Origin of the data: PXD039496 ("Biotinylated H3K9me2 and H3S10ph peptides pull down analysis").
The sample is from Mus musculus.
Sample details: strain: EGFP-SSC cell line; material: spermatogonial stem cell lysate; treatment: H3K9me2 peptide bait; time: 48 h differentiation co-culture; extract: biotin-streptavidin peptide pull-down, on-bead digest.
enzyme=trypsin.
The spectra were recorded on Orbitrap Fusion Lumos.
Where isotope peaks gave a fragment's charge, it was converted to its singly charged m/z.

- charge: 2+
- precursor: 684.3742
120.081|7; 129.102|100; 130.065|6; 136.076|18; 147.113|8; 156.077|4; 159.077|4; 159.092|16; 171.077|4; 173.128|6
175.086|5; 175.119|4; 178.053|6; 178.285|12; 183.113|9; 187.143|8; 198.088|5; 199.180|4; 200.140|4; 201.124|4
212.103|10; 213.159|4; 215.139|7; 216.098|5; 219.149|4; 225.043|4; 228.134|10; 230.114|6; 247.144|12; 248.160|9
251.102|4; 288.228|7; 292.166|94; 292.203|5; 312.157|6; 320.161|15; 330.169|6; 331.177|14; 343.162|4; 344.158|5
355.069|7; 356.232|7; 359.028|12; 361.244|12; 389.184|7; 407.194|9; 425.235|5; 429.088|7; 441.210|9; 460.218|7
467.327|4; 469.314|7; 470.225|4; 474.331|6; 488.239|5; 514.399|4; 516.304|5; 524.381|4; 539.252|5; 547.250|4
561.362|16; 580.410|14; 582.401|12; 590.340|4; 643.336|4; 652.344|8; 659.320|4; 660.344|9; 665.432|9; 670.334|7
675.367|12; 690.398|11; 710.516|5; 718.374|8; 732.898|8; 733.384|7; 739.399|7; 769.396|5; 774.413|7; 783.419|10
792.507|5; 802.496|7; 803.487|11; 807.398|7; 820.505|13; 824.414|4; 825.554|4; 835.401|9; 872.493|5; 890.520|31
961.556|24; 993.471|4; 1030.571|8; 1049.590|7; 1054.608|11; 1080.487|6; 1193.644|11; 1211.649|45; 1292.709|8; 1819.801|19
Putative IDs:
1. [Carbamidomethyl]-VYSASLESLLTK (highly likely)
Mods: carbamidomethylation on the N-terminus; Calculated mass: 1366.7344 Da; Mass error: -0.4 ppm; Matched intensity: 51%; Protein match: Myb-binding protein 1A (Mybbp1a, Q7TPV4); Location: 972-983; Organism: Mus musculus; Order not shown by the fragments: none
Assigned peaks:
129.102 → a1
136.076 → imm(Y)
147.113 → y1
159.077 → internal SA
173.128 → internal SL-CO
183.113 → internal SL-H2O
187.143 → internal LT-CO
201.124 → internal SL
215.139 → internal LT
248.160 → y2
251.102 → internal YS
292.166 → a2
312.157 → internal SLE-H2O
320.161 → b2
330.169 → internal SLE
361.244 → y3
389.184 → b3-H2O
407.194 → b3
460.218 → b4-H2O
474.331 → y4
547.250 → b5-H2O
561.362 → y5
675.367 → precursor-H2O^2
690.398 → y6
803.487 → y7
890.520 → y8
961.556 → y9
1030.571 → y10-H2O
1193.644 → y11-H2O
1211.649 → y11